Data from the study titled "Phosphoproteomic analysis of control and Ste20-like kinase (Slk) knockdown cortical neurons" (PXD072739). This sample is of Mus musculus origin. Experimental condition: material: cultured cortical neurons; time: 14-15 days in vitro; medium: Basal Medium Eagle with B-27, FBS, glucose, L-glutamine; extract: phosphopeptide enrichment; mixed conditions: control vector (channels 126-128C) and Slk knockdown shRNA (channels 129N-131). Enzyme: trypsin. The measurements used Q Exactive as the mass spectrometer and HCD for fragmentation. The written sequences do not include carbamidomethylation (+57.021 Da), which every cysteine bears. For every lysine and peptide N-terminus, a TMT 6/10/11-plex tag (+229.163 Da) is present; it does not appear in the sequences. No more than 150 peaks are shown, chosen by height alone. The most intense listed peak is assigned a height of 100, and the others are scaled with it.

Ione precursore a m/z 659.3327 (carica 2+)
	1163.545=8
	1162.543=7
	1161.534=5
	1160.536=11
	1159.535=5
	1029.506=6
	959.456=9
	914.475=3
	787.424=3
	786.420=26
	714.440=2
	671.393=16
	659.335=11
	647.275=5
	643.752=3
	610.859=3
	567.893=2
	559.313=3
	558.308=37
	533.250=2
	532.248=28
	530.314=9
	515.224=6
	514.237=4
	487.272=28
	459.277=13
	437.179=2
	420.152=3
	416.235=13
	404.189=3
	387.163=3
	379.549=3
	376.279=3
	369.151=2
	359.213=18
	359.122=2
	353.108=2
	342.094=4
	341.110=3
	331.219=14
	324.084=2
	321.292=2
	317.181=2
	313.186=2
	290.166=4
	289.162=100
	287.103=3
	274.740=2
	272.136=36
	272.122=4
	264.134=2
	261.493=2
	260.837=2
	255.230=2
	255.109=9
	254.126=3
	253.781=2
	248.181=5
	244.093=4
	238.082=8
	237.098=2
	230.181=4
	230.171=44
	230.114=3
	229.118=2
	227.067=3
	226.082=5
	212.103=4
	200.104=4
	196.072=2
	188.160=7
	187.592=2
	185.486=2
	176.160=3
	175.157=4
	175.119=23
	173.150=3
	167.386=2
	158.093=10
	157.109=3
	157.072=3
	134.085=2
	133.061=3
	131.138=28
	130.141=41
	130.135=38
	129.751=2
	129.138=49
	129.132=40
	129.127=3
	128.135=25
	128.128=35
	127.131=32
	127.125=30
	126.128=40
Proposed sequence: EGAALDQDNR
Confidence: 99%
Runners-up: none
Modified residues: only the fixed ones | Monoisotopic mass: 1316.6523 Da | Error: -1.1 ppm | Matched intensity: 83% | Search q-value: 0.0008 | From protein: Microtubule-associated protein 1A (Map1a, Q9QYR6) | Organism: Mus musculus | Neutral mass: 1316.651 Da
Identified fragments: 289.162 y2, 129.138 reporter, 230.171 cleaved tag, 130.141 reporter, 129.132 reporter, 126.128 reporter, 130.135 reporter, 558.308 b4, 272.136 y2-17, 128.128 reporter, 127.131 reporter, 127.125 reporter, 131.138 reporter, 487.272 b3, 532.248 y4, 786.420 b6, 128.135 reporter, 175.119 y1, 359.213 b1, 671.393 b5, 331.219 a1, 459.277 a3, 416.235 b2, 659.335 p^2, 158.093 y1-17, 959.456 y9, 530.314 a4, 515.224 y4-17, 1029.506 b8, 647.275 y5, 514.237 y4-18, 200.104 internal-GAA, 290.166 y2 isotope, 244.093 internal-DQ, 404.189 y3, 157.109 y1-18, 787.424 b6 isotope, 914.475 b7, 559.313 b4 isotope, 129.127 reporter, 387.163 y3-17, 229.118 internal-LD, 533.250 y4 isotope, 359.122 internal-DQD, 313.186 internal-GAAL